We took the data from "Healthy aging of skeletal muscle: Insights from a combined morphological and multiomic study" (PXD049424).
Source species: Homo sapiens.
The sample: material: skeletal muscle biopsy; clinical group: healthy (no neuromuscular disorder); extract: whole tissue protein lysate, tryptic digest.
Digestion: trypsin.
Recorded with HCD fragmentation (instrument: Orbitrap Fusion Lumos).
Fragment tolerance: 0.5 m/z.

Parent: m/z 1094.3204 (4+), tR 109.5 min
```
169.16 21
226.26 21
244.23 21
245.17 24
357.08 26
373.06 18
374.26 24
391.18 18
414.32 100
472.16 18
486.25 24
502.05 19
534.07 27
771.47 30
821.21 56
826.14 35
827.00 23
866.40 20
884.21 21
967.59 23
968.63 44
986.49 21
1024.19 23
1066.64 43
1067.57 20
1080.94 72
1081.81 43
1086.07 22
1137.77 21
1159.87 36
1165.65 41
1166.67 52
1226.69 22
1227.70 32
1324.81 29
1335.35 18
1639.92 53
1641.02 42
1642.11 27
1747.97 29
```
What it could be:
  SAIRDNNPVVVLENELMYGVPFEFPPEAQSKDFLIPIGK selected as M+1 (70%)
  SAIRDNNPVVVLENELMYGVPFEFPPEAQ[Deamidated]SKDFLIPIGK (10%)
  none of these (20%)
Deamidation and a 13C precursor both add about 1 Da.
Protein's organism: Homo sapiens
Labelled peaks for the first candidate: 414.32 = y4, 1639.92 = y15, 1080.94 = y19^2, 771.47 = b7, 967.59 = b9, 1066.64 = b10, 534.07 = b10^2, 1165.65 = b11, 826.14 = b15^2, 244.23 = a3, 1137.77 = a11, 1067.57 = b10 iso1, 1641.02 = y15 iso1